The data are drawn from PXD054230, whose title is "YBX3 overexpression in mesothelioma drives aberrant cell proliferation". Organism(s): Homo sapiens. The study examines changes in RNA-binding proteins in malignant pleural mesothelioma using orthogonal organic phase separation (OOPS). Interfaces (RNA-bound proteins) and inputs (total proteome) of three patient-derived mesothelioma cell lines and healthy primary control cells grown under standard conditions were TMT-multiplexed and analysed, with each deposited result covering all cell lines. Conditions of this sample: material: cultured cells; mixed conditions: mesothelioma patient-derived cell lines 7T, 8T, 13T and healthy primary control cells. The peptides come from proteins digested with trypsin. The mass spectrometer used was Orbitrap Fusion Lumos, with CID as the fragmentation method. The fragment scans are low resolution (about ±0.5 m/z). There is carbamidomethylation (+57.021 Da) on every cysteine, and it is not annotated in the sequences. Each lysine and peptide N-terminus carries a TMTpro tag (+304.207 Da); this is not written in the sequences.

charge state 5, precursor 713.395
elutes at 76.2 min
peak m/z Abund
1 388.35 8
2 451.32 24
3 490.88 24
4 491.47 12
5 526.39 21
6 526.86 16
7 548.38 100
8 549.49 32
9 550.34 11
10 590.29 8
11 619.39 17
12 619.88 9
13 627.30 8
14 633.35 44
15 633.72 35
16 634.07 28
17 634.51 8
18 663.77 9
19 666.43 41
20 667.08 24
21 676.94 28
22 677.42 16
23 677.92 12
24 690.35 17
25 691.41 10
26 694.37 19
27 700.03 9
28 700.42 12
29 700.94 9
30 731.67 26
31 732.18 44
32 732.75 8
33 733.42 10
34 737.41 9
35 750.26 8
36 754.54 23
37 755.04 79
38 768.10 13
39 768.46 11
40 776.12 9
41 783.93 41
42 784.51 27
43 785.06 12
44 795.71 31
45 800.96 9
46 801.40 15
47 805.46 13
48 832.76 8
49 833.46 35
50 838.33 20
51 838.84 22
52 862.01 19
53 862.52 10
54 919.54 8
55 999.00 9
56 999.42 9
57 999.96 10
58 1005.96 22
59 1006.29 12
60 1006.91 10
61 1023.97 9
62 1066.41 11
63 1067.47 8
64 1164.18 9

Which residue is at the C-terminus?
Lysine (K)

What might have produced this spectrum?
#1 EAMEDGEIDGNKVTLDWAKPK (very strong, 99%)

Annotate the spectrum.
451.32 -> y1; 548.38 -> y2; 549.49 -> y2 isotope; 590.29 -> b8^2+; 783.93 -> y8^2+; 795.71 -> y13^3+; 833.46 -> y14^3+ or y9^2+; 999.00 -> b13^2+; 1066.41 -> b7; 1067.47 -> b7 isotope

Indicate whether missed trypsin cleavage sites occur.
1, namely after K12.